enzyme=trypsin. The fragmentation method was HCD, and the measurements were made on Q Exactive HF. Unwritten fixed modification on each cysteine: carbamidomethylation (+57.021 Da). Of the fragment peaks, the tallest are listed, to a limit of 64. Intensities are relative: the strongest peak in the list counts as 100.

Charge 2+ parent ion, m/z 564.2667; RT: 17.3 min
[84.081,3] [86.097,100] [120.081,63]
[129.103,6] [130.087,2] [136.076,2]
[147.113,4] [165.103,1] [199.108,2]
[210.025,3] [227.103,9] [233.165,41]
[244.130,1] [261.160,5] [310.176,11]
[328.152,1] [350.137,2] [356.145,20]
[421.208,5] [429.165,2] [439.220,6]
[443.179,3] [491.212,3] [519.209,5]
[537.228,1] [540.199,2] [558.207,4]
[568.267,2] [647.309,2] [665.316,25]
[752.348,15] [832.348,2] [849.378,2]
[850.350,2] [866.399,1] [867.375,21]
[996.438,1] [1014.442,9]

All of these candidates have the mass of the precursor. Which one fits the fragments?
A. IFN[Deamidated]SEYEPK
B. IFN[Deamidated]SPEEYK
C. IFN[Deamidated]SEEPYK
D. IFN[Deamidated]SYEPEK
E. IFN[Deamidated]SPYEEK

IFN[Deamidated]SPEEYK, listed as B. A count of matched b and y ions gives 6 for A, 9 for B, 7 for C, 6 for D and 7 for E.

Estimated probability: 99%
Identified fragments: 147.113 y(1), 310.176 y(2), 439.220 y(3), 568.267 y(4), 665.316 y(5), 752.348 y(6), 867.375 y(7), 1014.442 y(8), 261.160 b(2), 129.103 y(1)-H2O, 130.087 y(1)-NH3, 421.208 y(3)-H2O, 647.309 y(5)-H2O, 850.350 y(7)-NH3, 996.438 y(8)-H2O, 233.165 a(2), 199.108 internal PE-CO, 227.103 internal PE, 350.137 internal FN[Deamidated]S, 356.145 internal PEE, 429.165 internal N[Deamidated]SPE, 443.179 internal SPEE, 519.209 internal PEEY, 84.081 immonium K-NH3, 86.097 immonium L/I, 120.081 immonium F, 136.076 immonium Y